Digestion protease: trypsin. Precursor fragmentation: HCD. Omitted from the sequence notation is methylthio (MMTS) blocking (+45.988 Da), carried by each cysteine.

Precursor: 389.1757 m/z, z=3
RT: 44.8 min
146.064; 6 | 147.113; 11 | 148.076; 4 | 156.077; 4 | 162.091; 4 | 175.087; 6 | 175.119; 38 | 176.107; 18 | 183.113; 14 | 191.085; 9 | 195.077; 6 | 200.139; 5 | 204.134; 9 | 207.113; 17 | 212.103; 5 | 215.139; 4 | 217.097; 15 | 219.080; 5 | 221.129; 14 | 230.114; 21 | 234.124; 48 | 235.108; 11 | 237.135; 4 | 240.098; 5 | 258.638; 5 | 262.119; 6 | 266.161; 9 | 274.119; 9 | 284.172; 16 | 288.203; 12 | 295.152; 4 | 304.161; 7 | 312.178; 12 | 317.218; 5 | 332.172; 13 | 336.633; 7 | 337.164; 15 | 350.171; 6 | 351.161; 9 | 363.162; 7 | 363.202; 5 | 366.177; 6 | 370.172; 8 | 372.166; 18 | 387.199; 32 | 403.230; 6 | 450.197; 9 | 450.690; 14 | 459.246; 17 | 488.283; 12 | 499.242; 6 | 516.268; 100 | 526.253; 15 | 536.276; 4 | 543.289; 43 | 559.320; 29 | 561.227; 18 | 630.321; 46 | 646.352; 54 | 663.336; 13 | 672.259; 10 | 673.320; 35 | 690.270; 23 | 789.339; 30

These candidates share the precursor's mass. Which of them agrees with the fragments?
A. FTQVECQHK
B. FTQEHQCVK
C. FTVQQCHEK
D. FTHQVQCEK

FTQVECQHK (A).

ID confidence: 99%
Interpreted peaks: y1 = 147.113 | a2 = 221.129 | y2-H2O = 266.161 | y2 = 284.172 | y5-H2O²⁺ = 336.633 | y7-H2O²⁺ = 450.197 | y7-NH3²⁺ = 450.690 | y4 = 561.227 | y5-H2O = 672.259 | y5 = 690.270 | y6 = 789.339